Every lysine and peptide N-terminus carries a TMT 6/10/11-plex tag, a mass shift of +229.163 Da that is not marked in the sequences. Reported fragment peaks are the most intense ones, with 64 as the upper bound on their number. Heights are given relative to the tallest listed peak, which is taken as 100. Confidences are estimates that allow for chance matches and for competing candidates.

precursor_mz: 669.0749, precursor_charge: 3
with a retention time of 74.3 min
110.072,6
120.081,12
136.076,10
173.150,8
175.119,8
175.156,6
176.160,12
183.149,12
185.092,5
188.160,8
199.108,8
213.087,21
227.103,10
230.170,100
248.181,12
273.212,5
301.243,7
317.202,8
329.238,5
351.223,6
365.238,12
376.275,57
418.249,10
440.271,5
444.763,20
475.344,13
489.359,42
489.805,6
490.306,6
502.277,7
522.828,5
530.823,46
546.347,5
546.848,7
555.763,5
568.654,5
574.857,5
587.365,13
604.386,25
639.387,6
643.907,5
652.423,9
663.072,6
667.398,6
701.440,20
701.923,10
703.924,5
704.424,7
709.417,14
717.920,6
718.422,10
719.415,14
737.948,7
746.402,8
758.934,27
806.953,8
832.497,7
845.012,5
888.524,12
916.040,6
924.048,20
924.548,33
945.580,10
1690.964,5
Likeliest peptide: STIGKDLIDDLK
How sure: 99%
Modifications: only the fixed ones; Molecular formula: C81[13C]12H160N17[15N]3O27; Precursor mass error: -2.3 ppm; Share of listed intensity explained: 45%; Bonds covered: 9 of 11; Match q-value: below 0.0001; Taxon: Equus caballus
Peak assignments: 376.275 y1 | 489.359 y2 | 604.386 y3 | 719.415 y4 | 832.497 y5 | 737.948 y9 2+ | 845.012 y11 2+ | 317.202 b1 | 418.249 b2 | 530.823 b6 2+ | 587.365 b7 2+ | 643.907 b8 2+ | 758.934 b10 2+ | 663.072 p-H2O 3+ | 230.170 whole tag

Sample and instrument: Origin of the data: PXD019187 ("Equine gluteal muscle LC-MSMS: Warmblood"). This sample is of Equus caballus origin. Sample conditions: strain: Warmblood; material: gluteus medius muscle; mixed groups: myofibrillar myopathy and control horses in one TMT10 set; extract: RIPA buffer protein extract, tryptic peptides. For digestion, trypsin was used. Spectra were acquired on Q Exactive HF.